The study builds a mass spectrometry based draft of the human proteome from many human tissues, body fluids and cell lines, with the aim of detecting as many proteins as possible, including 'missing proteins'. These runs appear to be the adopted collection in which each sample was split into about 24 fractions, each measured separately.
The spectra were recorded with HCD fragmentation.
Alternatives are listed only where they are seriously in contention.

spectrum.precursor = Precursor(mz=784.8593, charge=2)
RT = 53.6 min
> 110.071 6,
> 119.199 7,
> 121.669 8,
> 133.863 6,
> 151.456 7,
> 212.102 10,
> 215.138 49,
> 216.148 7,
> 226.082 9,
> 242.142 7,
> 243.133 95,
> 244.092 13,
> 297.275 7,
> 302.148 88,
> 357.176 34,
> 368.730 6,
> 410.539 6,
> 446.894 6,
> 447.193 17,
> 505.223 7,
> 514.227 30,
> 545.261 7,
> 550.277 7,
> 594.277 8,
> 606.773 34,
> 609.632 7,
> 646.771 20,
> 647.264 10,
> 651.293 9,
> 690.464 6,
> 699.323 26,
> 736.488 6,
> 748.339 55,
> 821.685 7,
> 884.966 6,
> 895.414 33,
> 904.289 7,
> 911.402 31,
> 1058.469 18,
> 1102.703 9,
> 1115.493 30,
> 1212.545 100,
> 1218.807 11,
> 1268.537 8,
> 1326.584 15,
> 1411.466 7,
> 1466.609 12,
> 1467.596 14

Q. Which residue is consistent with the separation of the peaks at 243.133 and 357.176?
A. The spacing comes out at 114.043. That corresponds to asparagine (N), residue mass 114.043.

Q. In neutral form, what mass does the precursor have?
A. Computed: 1567.704 Da. Method: (m/z − 1.00728) × 2.

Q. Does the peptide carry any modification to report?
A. No.

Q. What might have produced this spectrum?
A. LENPGYFPHPDPW, very strong

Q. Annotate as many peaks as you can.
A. 302.15 -> y2, 514.23 -> y4, 651.29 -> y5, 748.34 -> y6, 895.41 -> y7, 1058.47 -> y8, 1115.49 -> y9, 1212.55 -> y10, 606.77 -> y10^2+, 1326.58 -> y11, 243.13 -> b2, 357.18 -> b3, 215.14 -> a2, 212.10 -> NP internal, 226.08 -> EN-H2O internal, 244.09 -> EN internal, 699.32 -> PGYFPH internal, 110.07 -> imm(H)